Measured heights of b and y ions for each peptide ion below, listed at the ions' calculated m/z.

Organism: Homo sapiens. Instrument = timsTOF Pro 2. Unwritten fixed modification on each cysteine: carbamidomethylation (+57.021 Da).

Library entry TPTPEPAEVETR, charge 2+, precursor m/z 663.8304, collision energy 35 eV
276.167 34 y2
397.208 49 b4
504.278 100 y4
526.251 50 b5
633.320 35 y5
704.357 73 y6
801.410 77 y7
823.383 20 b8
930.453 42 y8
1027.505 46 y9
1128.553 46 y10

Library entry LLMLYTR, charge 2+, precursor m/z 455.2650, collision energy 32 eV
358.216 8 b3
439.230 100 y3
552.314 81 y4
683.354 57 y5
796.439 33 y6

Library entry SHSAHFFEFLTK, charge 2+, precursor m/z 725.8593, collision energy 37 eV
225.098 80 b2
248.160 33 y2
361.245 92 y3
508.313 75 y4
520.226 39 b5
667.295 100 b6
931.492 60 y7
943.406 71 b8
1090.474 32 b9
1139.588 92 y9
1203.558 87 b10
1226.620 49 y10

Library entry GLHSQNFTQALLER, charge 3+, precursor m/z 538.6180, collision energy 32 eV
395.204 25 b4
417.246 71 y3
530.330 31 y4
601.367 56 y5
637.305 100 b6
729.425 61 y6

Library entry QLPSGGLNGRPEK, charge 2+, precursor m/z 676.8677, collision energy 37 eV
373.208 48 y3
700.374 45 y6
813.458 62 y7
870.479 39 y8
927.501 44 y9
1014.533 53 y10
1111.585 100 y11

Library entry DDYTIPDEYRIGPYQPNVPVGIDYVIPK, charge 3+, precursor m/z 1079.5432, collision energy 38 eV
394.124 91 b3
495.172 66 b4
600.355 10 y11²⁺
608.256 82 b5
705.903 36 y13²⁺
719.828 97 b12²⁺
899.991 53 y16²⁺
913.915 81 b15²⁺
928.501 33 y17²⁺
1063.094 52 y19²⁺
1068.997 51 b18²⁺
1100.635 43 y10
1144.625 54 y20²⁺
1266.660 72 y22²⁺
1309.624 53 b23²⁺
1315.187 100 y23²⁺
1422.253 40 y25²⁺
1440.690 11 b25²⁺
1497.232 91 b26²⁺
1698.765 19 b14

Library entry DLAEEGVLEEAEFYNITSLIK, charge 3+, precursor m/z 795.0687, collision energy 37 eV
615.262 14 b6
674.445 35 y6
788.488 85 y7
827.415 100 b8
951.551 66 y8

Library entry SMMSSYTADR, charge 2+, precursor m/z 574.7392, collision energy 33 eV
219.080 23 b2
350.120 26 b3
361.183 18 y3
462.231 37 y4
625.294 11 y5
712.326 48 y6
799.358 100 y7
930.399 24 y8

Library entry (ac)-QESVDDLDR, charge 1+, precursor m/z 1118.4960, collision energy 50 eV
387.151 71 b3
486.219 58 b4
518.257 35 y4
601.246 65 b5
633.284 39 y5
732.352 100 y6

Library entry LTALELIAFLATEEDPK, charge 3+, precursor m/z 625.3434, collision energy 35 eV
244.166 100 y2
359.193 56 y3
399.260 20 b4
488.235 66 y4
528.303 8 b5
617.278 25 y5
617.322 48 y11²⁺
718.325 67 y6
789.362 48 y7
825.508 41 b8
902.447 40 y8
1049.515 25 y9

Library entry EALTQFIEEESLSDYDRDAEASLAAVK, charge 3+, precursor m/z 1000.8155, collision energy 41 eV
314.171 43 b3
415.219 9 b4
543.277 49 b5
659.409 31 y7
690.346 48 b6
803.430 57 b7
805.886 50 y15²⁺
862.429 100 y16²⁺
905.945 95 y17²⁺
1034.987 37 y19²⁺
1099.508 49 y20²⁺
1156.050 58 y21²⁺
1229.585 75 y22²⁺
1293.614 33 y23²⁺
1344.138 39 y24²⁺
1378.133 61 b25²⁺

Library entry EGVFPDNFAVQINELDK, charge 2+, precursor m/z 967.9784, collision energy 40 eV
286.140 86 b3
375.224 60 y3
433.208 30 b4
504.266 88 y4
618.309 100 y5
731.393 79 y6
759.331 62 b7
859.452 48 y7
958.520 71 y8
1029.557 86 y9
1176.626 41 y10
1204.563 53 b11
1290.669 54 y11
1317.647 30 b12
1405.696 37 y12
1502.749 72 y13

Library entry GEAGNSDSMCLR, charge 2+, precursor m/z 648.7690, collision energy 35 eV
315.130 48 b4
448.234 80 y3
516.205 61 b6
579.274 90 y4
631.232 83 b7
666.306 37 y5
781.333 36 y6
868.365 100 y7
982.408 13 y8
1039.430 52 y9
1110.467 42 y10

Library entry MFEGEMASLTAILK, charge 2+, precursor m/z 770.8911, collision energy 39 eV
279.116 53 b2
373.281 10 y3
408.159 61 b3
444.318 78 y4
545.366 46 y5
594.223 79 b5
658.450 53 y6
725.263 43 b6
745.482 53 y7
796.300 29 b7
816.519 60 y8
947.559 51 y9
1076.602 11 y10
1133.623 100 y11
1262.666 63 y12